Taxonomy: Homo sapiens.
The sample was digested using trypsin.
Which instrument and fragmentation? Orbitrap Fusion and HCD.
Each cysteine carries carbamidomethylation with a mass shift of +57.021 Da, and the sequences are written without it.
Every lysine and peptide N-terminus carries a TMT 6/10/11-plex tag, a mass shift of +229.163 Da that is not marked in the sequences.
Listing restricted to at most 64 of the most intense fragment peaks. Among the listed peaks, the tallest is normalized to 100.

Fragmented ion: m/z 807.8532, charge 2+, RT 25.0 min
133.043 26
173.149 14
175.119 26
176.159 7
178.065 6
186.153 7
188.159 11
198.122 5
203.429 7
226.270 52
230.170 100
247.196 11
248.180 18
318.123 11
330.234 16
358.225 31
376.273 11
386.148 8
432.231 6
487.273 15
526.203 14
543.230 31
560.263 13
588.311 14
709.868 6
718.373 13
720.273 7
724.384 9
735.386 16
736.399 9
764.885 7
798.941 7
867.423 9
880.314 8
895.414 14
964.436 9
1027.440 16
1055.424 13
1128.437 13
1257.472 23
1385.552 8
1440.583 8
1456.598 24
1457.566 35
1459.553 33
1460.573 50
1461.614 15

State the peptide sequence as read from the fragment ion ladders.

Since the precursor at m/z 807.8532 has charge 2+, its neutral mass is 1613.692 Da.

The y ions, taken from the C-terminus, build up from water plus a proton (19.018):
y1 175.119: +156.101 = R
y ion 560.263: +385.144 = an open gap
y ion 880.314: +320.051 = a mass that would fit C(+57.02) + C(+57.02)
y ion 1128.437: +248.123 = a gap consistent with F + T
y ion 1257.472: +129.035 = E
Whole peptide (MH+) minus the last y ion: 357.23 = Q with the terminal +229.16

Here is the b series, read from the N-terminus and starting from a proton (1.007):
b1 358.225: +357.218 = Q with the terminal +229.16
b2 487.273: +129.048 = E
b3 588.311: +101.038 = T
b4 735.386: +147.075 = F
b5 895.414: +160.028 = C(+57.02)
b ion 1440.583: +545.169 = an open gap
Subtracting water and the last b ion from MH+: 156.11 = R

The complement of y 560.263 lies 160.03 from b 895.414: C(+57.02)

What the steps support is QETFCC<385.144>R; they leave the rest open.

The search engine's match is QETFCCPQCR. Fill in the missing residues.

Gap 385.144 -> PQC[+57.0215] (385.142)
Whole peptide: calculated 1613.695 Da, measured 1613.692.

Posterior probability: 0.99
Annotated peaks:
175.119 → y1 +R
560.263 → y4 +PQC
880.314 → y6 +CC
1128.437 → y8 +TF
1257.472 → y9 +E
358.225 → b1 +Q
487.273 → b2 +E
588.311 → b3 +T
735.386 → b4 +F
895.414 → b5 +C
1055.424 → b6 +C
1440.583 → b9 +PQC
318.123 → y2-NH3
543.230 → y4-NH3
718.373 → b4-NH3
330.234 → a1
867.423 → a5
386.148 → int(CPQ)
133.043 → imm. C(cam)
230.170 → whole tag